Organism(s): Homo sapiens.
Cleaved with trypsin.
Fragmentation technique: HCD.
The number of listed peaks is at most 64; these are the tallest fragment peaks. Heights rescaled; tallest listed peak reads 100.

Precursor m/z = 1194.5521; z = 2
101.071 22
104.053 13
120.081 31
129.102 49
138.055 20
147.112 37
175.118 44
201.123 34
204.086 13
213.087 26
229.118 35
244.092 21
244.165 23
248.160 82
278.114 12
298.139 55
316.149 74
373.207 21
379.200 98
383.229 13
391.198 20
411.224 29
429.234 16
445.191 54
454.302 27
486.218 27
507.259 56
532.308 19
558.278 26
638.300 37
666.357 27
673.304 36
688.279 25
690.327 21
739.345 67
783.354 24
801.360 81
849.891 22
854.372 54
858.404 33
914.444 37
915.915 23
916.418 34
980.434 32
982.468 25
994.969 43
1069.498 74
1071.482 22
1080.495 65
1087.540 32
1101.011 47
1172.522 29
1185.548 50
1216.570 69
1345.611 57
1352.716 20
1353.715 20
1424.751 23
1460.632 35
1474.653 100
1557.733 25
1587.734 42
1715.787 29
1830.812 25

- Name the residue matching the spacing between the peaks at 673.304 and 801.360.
  Measured gap 128.056 versus residue mass 128.059: a match to glutamine (Q).

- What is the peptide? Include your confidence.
  IDSLEDQIEEFSKDTMQMTK
Chance of being right: 0.99

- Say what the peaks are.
  101.071 is imm Q, 104.053 is imm M, 120.081 is imm F, 129.102 is y(1)-18, 147.112 is y(1), 201.123 is a(2), 229.118 is b(2), 244.092 is internal-DQ, 248.160 is y(2), 298.139 is b(3)-18, 316.149 is b(3), 379.200 is y(3), 411.224 is b(4)-18, 429.234 is b(4), 445.191 is internal-DSLE, 486.218 is internal-LEDQ, 507.259 is y(4), 558.278 is b(5), 638.300 is y(5), 673.304 is b(6), 739.345 is y(6), 783.354 is b(7)-18, 801.360 is b(7), 849.891 is y(14)-17^2+, 854.372 is y(7), 858.404 is y(14)^2+, 914.444 is b(8), 915.915 is y(15)^2+, 916.418 is y(15)^2+ M+1, 980.434 is y(16)^2+, 982.468 is y(8), 1069.498 is y(9), 1071.482 is y(18)-18^2+, 1080.495 is y(18)^2+, 1172.522 is b(10), 1185.548 is p-18^2+, 1216.570 is y(10), 1345.611 is y(11), 1474.653 is y(12), 1587.734 is y(13), 1715.787 is y(14), 1830.812 is y(15)